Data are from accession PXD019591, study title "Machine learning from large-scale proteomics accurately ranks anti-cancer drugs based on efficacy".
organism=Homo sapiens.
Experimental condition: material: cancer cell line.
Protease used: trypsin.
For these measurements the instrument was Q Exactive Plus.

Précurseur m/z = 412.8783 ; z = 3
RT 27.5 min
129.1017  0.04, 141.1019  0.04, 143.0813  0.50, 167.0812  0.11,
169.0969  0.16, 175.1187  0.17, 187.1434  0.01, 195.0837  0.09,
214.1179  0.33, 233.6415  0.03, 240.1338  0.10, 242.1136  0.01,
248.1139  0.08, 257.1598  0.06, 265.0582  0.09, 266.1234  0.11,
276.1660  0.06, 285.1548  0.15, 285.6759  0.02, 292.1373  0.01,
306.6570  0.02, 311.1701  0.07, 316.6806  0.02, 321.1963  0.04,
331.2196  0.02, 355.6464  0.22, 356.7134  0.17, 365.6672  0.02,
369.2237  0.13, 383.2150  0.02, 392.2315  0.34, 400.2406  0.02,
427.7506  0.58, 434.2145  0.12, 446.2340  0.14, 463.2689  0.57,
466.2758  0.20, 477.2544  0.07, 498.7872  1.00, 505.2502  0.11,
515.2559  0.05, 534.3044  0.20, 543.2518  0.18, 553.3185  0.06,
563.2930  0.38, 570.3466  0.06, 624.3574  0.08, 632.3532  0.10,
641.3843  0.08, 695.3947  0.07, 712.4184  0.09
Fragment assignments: 175.1187 (y_1 +R), 331.2196 (y_2 +R), 143.0813 (b_2 +AA), 214.1179 (b_3 +A), 285.1548 (b_4 +A), 400.2406 (y_3-H3PO4), 570.3466 (y_5-H3PO4), 285.6759 (y_5-H3PO4(2+)), 641.3843 (y_6-H3PO4), 321.1963 (y_6-H3PO4(2+)), 712.4184 (y_7-H3PO4), 356.7134 (y_7-H3PO4(2+)), 392.2315 (y_8-H3PO4(2+)), 427.7506 (y_9-H3PO4(2+)), 463.2689 (y_10-H3PO4(2+)), 498.7872 (y_11-H3PO4(2+)), 534.3044 (y_12-H3PO4(2+)), 257.1598 (a_4)
Peptide candidates: {"AAAAAAAAAVS[Phospho]RR": 0.99}
PTMs: phosphorylation on S11
Elemental formula: C47H86N19O18P
Theoretical neutral mass: 1235.6136 Da
Share of listed intensity explained: 59%
Cleavages seen: 5 of 12
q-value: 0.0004
Protein: E3 ubiquitin-protein ligase ZFP91 (ZFP91, Q96JP5)
Position in protein: 59-71
Species: Homo sapiens